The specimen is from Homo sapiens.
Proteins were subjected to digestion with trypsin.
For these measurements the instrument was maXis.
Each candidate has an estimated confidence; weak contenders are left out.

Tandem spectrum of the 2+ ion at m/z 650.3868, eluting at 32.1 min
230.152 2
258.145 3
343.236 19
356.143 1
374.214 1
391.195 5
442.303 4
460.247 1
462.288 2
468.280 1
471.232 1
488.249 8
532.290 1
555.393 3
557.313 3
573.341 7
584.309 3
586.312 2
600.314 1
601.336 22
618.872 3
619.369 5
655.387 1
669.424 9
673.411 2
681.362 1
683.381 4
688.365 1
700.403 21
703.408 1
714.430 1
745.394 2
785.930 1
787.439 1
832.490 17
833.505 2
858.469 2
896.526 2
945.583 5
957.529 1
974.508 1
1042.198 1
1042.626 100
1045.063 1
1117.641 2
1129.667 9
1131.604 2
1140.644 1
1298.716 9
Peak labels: y3 (343.236), y4 (442.303), y5 (555.393), y6 (669.424), y7 (832.490), y8 (945.583), y9 (1042.626), y10 (1129.667), b2 (258.145), b4 (468.280), b6 (745.394), b7 (858.469), b8 (957.529), a2 (230.152), IYN internal (391.195), PIYN internal (488.249), PIYNL internal (601.336), PIYNLV internal (700.403)
Likeliest peptide: [Carbamidomethyl]-LSPIYNLVPVK (very likely)
Modified residues: carbamidomethylation on the N-terminus
Calculated monoisotopic mass: 1298.7598 Da
Precursor mass error: -0.6 ppm
Intensity explained: 77%
Bonds covered: 8 of 10
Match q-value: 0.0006
Measured neutral mass: 1298.759 Da
Stretches of unproven order: P9-K11